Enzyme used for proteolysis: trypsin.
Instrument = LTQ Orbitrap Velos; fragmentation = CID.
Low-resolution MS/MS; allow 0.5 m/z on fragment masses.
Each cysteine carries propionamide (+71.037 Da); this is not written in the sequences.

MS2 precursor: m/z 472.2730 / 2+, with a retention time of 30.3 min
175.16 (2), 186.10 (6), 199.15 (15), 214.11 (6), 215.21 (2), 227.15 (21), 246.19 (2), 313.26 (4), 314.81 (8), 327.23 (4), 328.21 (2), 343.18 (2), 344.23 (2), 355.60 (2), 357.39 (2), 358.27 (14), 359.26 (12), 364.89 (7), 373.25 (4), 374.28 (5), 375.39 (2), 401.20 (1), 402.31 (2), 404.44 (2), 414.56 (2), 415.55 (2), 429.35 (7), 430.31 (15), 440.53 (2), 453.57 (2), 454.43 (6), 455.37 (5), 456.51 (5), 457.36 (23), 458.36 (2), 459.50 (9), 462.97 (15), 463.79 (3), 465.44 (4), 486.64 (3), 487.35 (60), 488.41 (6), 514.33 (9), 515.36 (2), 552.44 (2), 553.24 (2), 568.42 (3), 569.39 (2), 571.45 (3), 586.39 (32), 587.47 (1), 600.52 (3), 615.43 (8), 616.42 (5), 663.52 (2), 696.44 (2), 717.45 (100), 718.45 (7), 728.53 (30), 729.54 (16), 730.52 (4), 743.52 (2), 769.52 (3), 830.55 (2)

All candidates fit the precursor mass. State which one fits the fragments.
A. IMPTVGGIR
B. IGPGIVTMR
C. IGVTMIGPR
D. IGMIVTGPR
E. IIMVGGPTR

E, IIMVGGPTR. In terms of matched b and y ions, the counts are 5 for A, 4 for B, 5 for C, 8 for D and 16 for E.

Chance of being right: 99%
Fragment matches: [(175.16, "y1+ +R"), (373.25, "y3+ +PT"), (430.31, "y4+ +G"), (487.35, "y5+ +G"), (586.39, "y6+ +V"), (717.45, "y7+ +M"), (830.55, "y8+ +I"), (227.15, "b2+ +II"), (358.27, "b3+ +M"), (457.36, "b4+ +V"), (514.33, "b5+ +G"), (571.45, "b6+ +G"), (769.52, "b8+ +PT"), (568.42, "y6-H2O+"), (199.15, "a2+"), (429.35, "a4+"), (458.36, "b4+ iso1"), (488.41, "y5+ iso1"), (515.36, "b5+ iso1"), (587.47, "y6+ iso1"), (718.45, "y7+ iso1")]